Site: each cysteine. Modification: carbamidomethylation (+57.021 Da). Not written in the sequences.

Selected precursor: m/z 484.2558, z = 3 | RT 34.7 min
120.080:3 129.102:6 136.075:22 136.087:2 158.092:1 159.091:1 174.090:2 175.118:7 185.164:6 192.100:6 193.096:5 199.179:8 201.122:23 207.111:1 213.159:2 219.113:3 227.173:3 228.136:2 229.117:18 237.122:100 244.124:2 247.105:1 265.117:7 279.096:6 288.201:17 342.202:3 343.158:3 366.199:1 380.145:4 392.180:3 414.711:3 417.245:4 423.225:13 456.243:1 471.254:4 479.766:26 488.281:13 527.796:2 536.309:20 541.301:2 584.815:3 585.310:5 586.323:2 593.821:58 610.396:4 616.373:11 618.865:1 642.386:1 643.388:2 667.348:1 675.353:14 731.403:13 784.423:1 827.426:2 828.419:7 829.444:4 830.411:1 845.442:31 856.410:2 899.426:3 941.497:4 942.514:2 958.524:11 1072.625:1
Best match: TYDLLNDKAELR (prob. 0.99)
Chemical formula: C63H103N17O22 | Monoisotopic mass: 1449.7464 Da | Mass error: -0.5 ppm | Species: Caenorhabditis elegans | Observed mass: 1449.746 Da | Order not fixed by the main ion series: none
Annotation:
imm. Y 136.075
y1-NH3 158.092
y1 175.118
int. LL-CO 199.179
int. DL-CO 201.122
int. LL 227.173
int. DL 229.117
a2 237.122
b2-H2O 247.105
b2 265.117
int. YD 279.096
y2 288.201
int. DLL 342.202
int. LND 343.158
b3 380.145
int. YDL 392.180
y7-NH3^2 414.711
y3 417.245
y7^2 423.225
int. DLLN 456.243
y4-NH3 471.254
y8^2 479.766
y4 488.281
y9-NH3^2 527.796
y9^2 536.309
y10-H2O^2 584.815
y10-NH3^2 585.310
y10^2 593.821
y5 616.373
y11^2 675.353
y6 731.403
y7-H2O 827.426
y7-NH3 828.419
y7 845.442
y8-NH3 941.497
y8 958.524

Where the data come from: Sample source (organism): Caenorhabditis elegans. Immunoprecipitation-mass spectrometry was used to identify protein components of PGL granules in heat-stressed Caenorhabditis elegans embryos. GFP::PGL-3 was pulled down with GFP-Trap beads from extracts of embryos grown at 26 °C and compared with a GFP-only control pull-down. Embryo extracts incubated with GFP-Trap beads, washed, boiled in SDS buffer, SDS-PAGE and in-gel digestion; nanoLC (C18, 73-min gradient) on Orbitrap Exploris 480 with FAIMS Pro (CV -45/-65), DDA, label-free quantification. Sample details: material: embryos; treatment: heat stress (26 °C); extract: GFP-Trap immunoprecipitation. Proteolytic enzyme: trypsin. Instrument = Orbitrap Exploris 480; fragmentation = HCD.